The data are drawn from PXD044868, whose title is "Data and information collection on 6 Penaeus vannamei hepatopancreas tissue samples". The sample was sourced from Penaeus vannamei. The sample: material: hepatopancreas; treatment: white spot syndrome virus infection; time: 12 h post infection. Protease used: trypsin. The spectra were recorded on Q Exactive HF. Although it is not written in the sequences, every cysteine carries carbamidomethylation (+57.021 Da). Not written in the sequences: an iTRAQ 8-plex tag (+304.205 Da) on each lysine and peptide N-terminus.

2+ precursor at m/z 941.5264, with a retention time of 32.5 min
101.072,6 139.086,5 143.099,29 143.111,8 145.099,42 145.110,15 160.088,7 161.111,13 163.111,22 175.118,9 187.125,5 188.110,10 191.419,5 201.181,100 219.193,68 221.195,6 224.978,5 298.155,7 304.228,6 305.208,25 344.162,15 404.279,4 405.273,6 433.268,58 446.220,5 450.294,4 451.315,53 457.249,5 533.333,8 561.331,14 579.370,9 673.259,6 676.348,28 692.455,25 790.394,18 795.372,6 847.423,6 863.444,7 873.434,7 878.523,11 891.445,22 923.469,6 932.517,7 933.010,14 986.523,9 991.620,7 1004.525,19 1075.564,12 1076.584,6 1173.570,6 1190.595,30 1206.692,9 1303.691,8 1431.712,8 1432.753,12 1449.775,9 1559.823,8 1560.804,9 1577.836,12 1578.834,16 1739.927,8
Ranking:
1. QQDNTLADLQK 0.99
PTMs: only the fixed ones | Formula: C66[13C]14H136N22[15N]2O27 | Calculated monoisotopic mass: 1881.0417 Da | Intensity explained: 46% | Cleavages seen: 10 of 10 | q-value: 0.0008 | Protein match: Putative alpha-actinin, sarcomeric isoform X2 (C7M84_004825, A0A423TJG5) | Species: Penaeus vannamei | Stretches of unproven order: none
Assigned peaks: 101.072 [immonium Q]; 405.273 [a1]; 433.268 [b1]; 451.315 [y1]; 533.333 [a2]; 561.331 [b2]; 579.370 [y2]; 676.348 [b3]; 692.455 [y3]; 790.394 [b4]; 863.444 [a5]; 873.434 [b5-H2O]; 878.523 [y5]; 891.445 [b5]; 932.517 [prec-H2O^2+]; 933.010 [prec-NH3^2+]; 986.523 [b6-H2O]; 991.620 [y6]; 1004.525 [b6]; 1075.564 [b7]; 1173.570 [b8-NH3]; 1190.595 [b8]; 1206.692 [y8]; 1303.691 [b9]; 1431.712 [b10]; 1432.753 [y10-NH3]; 1449.775 [y10]